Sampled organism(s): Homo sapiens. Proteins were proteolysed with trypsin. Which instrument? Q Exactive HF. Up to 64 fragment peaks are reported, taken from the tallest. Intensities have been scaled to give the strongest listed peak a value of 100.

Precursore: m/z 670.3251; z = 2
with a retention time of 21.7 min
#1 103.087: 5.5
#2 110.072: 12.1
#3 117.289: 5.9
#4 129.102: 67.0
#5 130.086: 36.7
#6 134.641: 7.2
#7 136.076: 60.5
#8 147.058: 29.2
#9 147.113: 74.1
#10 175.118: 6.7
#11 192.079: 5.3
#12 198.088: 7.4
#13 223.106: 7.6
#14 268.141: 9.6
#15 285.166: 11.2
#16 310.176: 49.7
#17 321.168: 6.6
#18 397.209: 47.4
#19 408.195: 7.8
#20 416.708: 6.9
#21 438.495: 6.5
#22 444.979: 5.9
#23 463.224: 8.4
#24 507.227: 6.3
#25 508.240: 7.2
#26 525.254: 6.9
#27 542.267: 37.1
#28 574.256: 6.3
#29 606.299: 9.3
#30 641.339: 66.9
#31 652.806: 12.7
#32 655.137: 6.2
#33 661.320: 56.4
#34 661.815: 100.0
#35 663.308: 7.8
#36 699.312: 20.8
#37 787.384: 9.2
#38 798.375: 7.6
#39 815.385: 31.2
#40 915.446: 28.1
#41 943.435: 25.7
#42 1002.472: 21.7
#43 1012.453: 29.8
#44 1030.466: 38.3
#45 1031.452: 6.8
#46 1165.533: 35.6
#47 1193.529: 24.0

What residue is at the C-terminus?
Lysine, K.

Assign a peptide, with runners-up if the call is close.
QRQEVC(+71.04)QSYK (confidence 90%)

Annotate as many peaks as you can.
129.102	y_1-H2O
130.086	y_1-NH3
136.076	Y immonium
147.113	y_1
268.141	b_2-NH3
285.166	b_2
310.176	y_2
321.168	b_5++
397.209	y_3
408.195	b_6++
463.224	b_7-H2O++
507.227	b_8-NH3++
508.240	y_4-NH3
542.267	b_4
606.299	y_9++
641.339	b_5
661.320	p-H2O++
661.815	p-NH3++
699.312	y_5
787.384	a_6
798.375	y_6
815.385	b_6
915.446	a_7
943.435	b_7
1002.472	a_8
1012.453	b_8-H2O
1030.466	b_8
1165.533	a_9
1193.529	b_9